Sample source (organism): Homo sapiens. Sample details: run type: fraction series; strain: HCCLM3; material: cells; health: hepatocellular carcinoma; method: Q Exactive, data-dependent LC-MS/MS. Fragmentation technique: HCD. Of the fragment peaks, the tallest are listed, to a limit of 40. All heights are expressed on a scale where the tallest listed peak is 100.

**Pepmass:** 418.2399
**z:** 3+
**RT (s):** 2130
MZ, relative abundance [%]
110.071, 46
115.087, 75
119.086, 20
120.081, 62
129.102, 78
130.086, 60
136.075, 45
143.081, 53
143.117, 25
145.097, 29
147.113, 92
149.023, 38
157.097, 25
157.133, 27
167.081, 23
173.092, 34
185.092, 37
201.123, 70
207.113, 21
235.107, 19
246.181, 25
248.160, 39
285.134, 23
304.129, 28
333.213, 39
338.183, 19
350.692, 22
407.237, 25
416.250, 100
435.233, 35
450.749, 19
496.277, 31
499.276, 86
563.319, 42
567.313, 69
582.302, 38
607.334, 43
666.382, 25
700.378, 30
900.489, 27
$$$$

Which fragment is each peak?
147.113 [y1+ +K], 248.160 [y2+ +T], 416.250 [y4+ +PA], 563.319 [y5+ +F], 700.378 [y6+ +H], 350.692 [y6++], 407.237 [y7++ +L], 900.489 [y8+ +S], 450.749 [y8++], 499.276 [y9++ +P], 143.081 [b2+ +AA], 129.102 [y1-H2O+], 130.086 [y1-NH3+], 115.087 [a2+], 157.097 [internal PS-CO], 167.081 [internal PS-H2O], 185.092 [internal PS], 201.123 [internal SL], 285.134 [internal HF], 338.183 [internal SLH], 435.233 [internal PSLH], 582.302 [internal PSLHF], 110.071 [immonium H], 120.081 [immonium F]

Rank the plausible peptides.
AAIPSLHFPATK
Confidence: 0.99
Apparently also in the isolation window: TAVDSLVAYSVK (3+), giving 173.092 [b2+], 246.181 [y2+], 333.213 [y3+], 496.277 [y4+], 567.313 [y5+], 666.382 [y6+]